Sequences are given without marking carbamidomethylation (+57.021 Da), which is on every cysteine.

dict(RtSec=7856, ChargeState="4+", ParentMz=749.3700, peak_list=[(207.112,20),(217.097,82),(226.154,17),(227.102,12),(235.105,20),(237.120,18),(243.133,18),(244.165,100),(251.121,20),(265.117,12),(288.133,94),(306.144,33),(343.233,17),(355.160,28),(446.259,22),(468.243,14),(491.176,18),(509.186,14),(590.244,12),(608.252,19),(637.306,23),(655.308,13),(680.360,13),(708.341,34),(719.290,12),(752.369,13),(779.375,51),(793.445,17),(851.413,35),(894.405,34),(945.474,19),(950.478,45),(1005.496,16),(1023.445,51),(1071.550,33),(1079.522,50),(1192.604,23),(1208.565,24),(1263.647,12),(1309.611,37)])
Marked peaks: 637.306 = y_5, 779.375 = y_7, 894.405 = y_8, 1023.445 = y_9, 1208.565 = y_11, 1309.611 = y_12, 655.308 = y_12(2+), 945.474 = y_17(2+), 708.341 = b_6, 1005.496 = y_18-NH3(2+), 950.478 = b_8-H2O, 355.160 = int. PEQ, 468.243 = int. PEQL
Plausible peptides:
1. TGTYRQ[Deamidated]LFHPEQLITGKEDAANNYAR	55%
2. TGTYRQLFHPEQLITGKEDAANNYAR picked at isotope +1	25%
3. TGTYRQLFHPEQ[Deamidated]LITGKEDAANNYAR	10%

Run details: Sampled organism(s): Homo sapiens. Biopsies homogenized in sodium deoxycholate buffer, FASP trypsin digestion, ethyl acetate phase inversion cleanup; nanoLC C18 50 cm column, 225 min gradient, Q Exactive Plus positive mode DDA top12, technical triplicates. Sample conditions: material: colon mucosa biopsy (sigmoid); clinical group: ulcerative colitis (non-inflamed tissue); method: nanoLC C18, Q Exactive Plus, positive DDA, label-free. Proteins were digested with trypsin. Dissociation method: HCD.